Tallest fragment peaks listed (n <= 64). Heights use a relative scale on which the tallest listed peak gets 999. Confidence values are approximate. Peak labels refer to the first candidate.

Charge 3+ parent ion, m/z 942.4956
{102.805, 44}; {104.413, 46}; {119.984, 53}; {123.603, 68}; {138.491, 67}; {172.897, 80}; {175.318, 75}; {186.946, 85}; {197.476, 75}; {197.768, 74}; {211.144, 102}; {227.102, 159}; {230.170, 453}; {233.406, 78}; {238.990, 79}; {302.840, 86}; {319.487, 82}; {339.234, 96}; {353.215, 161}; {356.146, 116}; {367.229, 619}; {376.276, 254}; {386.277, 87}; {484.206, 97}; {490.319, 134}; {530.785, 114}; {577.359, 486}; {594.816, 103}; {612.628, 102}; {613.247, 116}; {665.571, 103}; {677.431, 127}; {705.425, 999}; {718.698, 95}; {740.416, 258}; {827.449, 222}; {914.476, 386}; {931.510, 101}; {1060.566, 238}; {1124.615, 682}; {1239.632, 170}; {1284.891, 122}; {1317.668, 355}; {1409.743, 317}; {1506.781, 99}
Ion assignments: y1 +K(+229.16) at 376.276, y2 +N at 490.319, y4 +YS at 740.416, y5 +S at 827.449, y6 +S at 914.476, y8 +PL at 1124.615, y9 +D at 1239.632, y11 +GI at 1409.743, b1 +(+229.16)-H at 367.229, b3 +PL at 577.359, b4 +Q at 705.425, b4²⁺ at 353.215, b6 +PE at 931.510, b7 +E at 1060.566, b7²⁺ at 530.785, b8²⁺ +Q at 594.816, b9 +E at 1317.668, a1 at 339.234, a4 at 677.431, internal PL at 211.144, internal PE at 227.102, internal PEE at 356.146, internal QPEE at 484.206, internal PEEQE at 613.247, cleaved tag at 230.170
Likeliest peptide: (+229.16)-HPLQPEEQEVGIDPLSSYSNK(+229.16)
Estimated probability: 99%
Modifications: a TMT 6/10/11-plex tag on the N-terminus and a TMT 6/10/11-plex tag on K21; Elemental formula: C119[13C]8H199N29[15N]2O41; Monoisotopic mass: 2824.4649 Da; Precursor error: +0.0 ppm; Neutral mass: 2824.465 Da

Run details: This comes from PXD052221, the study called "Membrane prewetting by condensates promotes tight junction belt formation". Derived from Canis lupus familiaris. Sample details: strain: MDCK-II. Proteolysis: trypsin. Instrument | Orbitrap Fusion Lumos.